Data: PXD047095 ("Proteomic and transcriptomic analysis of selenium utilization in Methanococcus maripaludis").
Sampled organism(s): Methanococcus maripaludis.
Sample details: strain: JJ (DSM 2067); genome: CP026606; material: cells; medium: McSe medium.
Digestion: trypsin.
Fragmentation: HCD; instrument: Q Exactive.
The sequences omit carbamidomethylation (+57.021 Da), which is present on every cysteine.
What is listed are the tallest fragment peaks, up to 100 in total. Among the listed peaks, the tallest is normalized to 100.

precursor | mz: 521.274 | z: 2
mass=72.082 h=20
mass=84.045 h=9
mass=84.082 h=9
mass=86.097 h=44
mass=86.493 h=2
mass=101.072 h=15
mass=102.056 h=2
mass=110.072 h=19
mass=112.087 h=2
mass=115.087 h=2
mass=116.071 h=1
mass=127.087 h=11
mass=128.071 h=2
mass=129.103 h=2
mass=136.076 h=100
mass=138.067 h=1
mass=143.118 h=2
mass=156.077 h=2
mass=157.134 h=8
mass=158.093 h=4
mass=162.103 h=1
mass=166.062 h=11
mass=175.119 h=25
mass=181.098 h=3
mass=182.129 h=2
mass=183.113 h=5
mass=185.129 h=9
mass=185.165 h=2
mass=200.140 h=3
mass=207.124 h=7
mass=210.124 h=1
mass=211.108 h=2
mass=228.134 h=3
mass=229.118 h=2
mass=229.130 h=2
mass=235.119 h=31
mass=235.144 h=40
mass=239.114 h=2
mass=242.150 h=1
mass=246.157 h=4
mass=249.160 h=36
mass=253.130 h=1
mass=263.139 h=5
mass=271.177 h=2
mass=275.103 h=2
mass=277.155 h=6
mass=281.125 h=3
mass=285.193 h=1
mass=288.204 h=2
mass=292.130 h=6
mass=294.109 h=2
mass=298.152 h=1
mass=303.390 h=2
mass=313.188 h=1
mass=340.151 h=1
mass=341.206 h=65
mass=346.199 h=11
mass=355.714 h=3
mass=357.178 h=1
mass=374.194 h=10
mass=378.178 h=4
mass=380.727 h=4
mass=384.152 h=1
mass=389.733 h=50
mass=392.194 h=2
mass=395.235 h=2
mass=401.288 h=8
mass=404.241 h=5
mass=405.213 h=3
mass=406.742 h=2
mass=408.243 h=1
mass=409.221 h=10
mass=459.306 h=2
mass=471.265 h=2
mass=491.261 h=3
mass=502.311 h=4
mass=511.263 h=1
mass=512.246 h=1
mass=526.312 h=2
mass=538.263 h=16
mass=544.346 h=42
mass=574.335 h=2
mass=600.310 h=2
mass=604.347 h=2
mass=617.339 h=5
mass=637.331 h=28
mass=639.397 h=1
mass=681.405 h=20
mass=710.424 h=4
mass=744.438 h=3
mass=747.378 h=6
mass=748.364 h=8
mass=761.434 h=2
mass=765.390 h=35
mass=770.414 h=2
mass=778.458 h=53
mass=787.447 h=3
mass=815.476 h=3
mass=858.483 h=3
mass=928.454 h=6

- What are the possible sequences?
    LYQVEYAR	0.99

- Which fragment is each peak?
    136.076 imm(Y)
  86.097 imm(L/I)
  249.160 a2
  765.390 y6
  637.331 y5
  175.119 y1
  72.082 imm(V)
  538.263 y4
  101.072 imm(Q)
  409.221 y3
  374.194 y6-H2O 2+
  84.045 imm(E-H2O)
  748.364 y6-NH3
  747.378 y6-H2O
  928.454 y7
  277.155 b2
  158.093 y1-NH3
  246.157 y2
  405.213 b3
  102.056 imm(E)
  392.194 y3-NH3
  112.087 imm(R-NH3)
  229.130 y2-NH3
  357.178 internal QVE

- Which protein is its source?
  Proteasome subunit alpha (psmA, Q6M0L9), residues 23 to 30.